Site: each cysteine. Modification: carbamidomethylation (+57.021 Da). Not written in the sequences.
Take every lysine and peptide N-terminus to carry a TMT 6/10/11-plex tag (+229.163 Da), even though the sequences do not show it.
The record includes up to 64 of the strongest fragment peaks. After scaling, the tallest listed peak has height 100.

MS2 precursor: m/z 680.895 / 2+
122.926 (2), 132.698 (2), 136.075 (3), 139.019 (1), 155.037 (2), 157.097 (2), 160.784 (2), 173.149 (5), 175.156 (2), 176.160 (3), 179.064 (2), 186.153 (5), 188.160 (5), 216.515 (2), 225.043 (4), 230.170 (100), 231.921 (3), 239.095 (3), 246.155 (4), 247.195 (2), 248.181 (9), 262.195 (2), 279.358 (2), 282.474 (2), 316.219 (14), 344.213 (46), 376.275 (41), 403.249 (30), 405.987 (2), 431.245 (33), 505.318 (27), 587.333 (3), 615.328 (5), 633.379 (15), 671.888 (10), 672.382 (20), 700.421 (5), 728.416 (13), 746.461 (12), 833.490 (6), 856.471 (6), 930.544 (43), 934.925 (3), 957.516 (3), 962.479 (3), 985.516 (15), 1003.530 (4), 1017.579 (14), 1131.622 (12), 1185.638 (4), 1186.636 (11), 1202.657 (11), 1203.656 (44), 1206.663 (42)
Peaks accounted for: 230.170 [cleaved tag]; 316.219 [a1+]; 344.213 [b1+]; 376.275 [y1+]; 403.249 [a2+]; 431.245 [b2+]; 505.318 [y2+]; 587.333 [a4+]; 615.328 [b4+]; 633.379 [y3+]; 671.888 [parent-H2O++]; 672.382 [parent-NH3++]; 700.421 [a5+]; 728.416 [b5+]; 746.461 [y4+]; 833.490 [y5+]; 856.471 [b6+]; 930.544 [y6+]; 957.516 [a7+]; 985.516 [b7+]; 1017.579 [y7+]
Candidate peptides:
* NSPSLQEK (very strong)
Matched intensity: 69% | Cleavages seen: 7 of 7 | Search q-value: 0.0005 | Source protein: Macrophage scavenger receptor types I and II (MSR1, P21757) | Location: 38-45 | Organism: Homo sapiens | Order taken from the database: none

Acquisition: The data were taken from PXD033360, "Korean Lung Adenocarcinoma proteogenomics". The material is from Homo sapiens. Sample conditions: material: lung tissue; clinical group: never-smoker lung adenocarcinoma without EGFR or ALK alteration; extract: tryptic peptides, high-pH reversed-phase fraction, global proteome; fraction: 12. Enzyme: trypsin. The mass spectrometer used was Q Exactive, with HCD as the fragmentation method.